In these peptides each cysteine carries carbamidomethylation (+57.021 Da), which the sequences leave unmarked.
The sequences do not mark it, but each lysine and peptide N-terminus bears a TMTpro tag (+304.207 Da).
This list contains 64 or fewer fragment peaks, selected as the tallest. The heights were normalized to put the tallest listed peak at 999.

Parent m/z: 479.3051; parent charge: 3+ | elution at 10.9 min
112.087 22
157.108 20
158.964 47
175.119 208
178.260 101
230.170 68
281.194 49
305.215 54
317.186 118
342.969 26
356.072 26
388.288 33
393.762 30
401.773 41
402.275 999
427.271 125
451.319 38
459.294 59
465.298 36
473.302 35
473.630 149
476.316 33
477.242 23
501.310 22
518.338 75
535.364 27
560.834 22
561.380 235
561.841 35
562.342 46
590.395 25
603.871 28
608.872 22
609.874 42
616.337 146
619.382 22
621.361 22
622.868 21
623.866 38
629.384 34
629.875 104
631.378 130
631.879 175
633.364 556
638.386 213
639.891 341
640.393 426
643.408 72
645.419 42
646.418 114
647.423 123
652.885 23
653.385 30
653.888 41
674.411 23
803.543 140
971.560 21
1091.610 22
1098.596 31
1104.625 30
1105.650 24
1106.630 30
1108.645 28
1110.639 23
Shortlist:
  GRDPVKR | fair
Measured neutral mass: 1434.893 Da
Peak identities:
* 175.12 = y1
* 803.54 = y4
* 402.28 = y4++
* 518.34 = b2
* 633.36 = b3
* 317.19 = b3++
* 157.11 = y1-H2O
* 590.40 = y2-NH3
* 393.76 = y4-NH3++
* 501.31 = b2-NH3
* 616.34 = b3-NH3
* 473.30 = precursor-H2O+++
* 473.63 = precursor-NH3+++
* 112.09 = immonium R-NH3
* 305.22 = whole tag

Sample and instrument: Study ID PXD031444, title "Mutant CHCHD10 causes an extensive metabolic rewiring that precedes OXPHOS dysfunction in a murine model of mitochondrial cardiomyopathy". Species sampled: Mus musculus. Sample details: material: heart. Cleavage enzyme: trypsin. Instrument: Orbitrap Fusion Lumos, HCD.